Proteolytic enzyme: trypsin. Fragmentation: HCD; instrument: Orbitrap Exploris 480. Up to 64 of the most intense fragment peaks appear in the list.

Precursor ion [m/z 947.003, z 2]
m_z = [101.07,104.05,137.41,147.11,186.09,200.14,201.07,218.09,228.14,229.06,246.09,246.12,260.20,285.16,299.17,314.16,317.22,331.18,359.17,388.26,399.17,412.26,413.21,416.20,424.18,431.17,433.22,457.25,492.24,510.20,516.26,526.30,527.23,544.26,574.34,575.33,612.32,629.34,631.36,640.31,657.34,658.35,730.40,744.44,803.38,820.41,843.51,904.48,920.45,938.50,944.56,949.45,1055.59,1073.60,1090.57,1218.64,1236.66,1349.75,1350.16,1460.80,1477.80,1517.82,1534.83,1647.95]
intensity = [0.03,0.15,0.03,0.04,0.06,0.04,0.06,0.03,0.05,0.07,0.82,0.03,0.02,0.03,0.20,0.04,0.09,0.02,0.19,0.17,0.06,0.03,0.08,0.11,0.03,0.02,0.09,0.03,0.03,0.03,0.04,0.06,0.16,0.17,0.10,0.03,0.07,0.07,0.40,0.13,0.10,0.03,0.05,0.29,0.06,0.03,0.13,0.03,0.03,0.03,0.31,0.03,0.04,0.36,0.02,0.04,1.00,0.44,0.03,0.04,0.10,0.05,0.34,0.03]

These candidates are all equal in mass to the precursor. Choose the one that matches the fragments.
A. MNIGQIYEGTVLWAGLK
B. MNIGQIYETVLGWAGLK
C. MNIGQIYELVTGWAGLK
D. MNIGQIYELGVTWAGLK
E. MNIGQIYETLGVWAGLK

Answer: B
Compare the matched b and y ions: 18 for A, 21 for B, 19 for C, 18 for D and 19 for E.

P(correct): 99%
Peak assignments:
101.07: imm Q
104.05: imm M
147.11: y1
186.09: internal-GQ
200.14: internal-NI-CO
218.09: a2
228.14: internal-NI
229.06: b2-NH3
246.09: b2
260.20: y2
285.16: internal-NIG
299.17: internal-IGQ
317.22: y3
331.18: a3
359.17: b3
388.26: y4
399.17: b4-NH3
413.21: internal-NIGQ
416.20: b4
527.23: b5-NH3
544.26: b5
574.34: y5
629.34: a6
631.36: y6
640.31: b6-NH3
657.34: b6
730.40: y13-H2O(2+)
744.44: y7
803.38: b7-NH3
820.41: b7
843.51: y8
944.56: y9
949.45: b8
1055.59: y10-H2O
1073.60: y10
1218.64: y11-H2O
1236.66: y11
1349.75: y12
1477.80: y13
1534.83: y14